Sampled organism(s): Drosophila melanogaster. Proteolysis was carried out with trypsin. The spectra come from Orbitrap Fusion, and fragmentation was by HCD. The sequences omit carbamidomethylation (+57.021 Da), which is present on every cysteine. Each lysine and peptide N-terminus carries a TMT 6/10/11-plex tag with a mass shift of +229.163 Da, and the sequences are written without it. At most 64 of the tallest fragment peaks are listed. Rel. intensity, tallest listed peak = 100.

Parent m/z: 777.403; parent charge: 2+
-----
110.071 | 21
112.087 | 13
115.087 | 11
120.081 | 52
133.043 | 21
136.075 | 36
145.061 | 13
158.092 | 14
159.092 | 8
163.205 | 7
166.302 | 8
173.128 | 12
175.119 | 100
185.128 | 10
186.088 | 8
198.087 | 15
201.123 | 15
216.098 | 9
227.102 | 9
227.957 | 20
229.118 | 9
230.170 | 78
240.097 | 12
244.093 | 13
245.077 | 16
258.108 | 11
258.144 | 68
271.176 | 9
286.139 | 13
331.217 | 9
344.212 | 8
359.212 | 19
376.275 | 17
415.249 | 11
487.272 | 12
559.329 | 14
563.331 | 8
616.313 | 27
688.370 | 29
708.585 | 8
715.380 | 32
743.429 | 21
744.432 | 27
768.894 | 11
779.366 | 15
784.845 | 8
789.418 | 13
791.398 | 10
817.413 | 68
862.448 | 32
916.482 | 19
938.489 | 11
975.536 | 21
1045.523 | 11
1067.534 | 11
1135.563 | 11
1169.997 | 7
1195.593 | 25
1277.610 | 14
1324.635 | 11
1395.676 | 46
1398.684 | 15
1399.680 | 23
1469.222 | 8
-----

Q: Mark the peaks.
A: immonium R-NH3 at 112.087, immonium F at 120.081, immonium C(cam) at 133.043, y1-NH3 at 158.092, y1 at 175.119, whole tag at 230.170, y2-NH3 at 271.176, a1 at 331.217, b1 at 359.212, b2 at 487.272, b3 at 616.313, b4 at 715.380, parent-NH3++ at 768.894, b5 at 862.448, y7 at 938.489, b6 at 975.536, y8 at 1067.534, b7 at 1135.563, y9 at 1195.593

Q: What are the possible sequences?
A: EQEVFLCMLR
ID confidence: 99%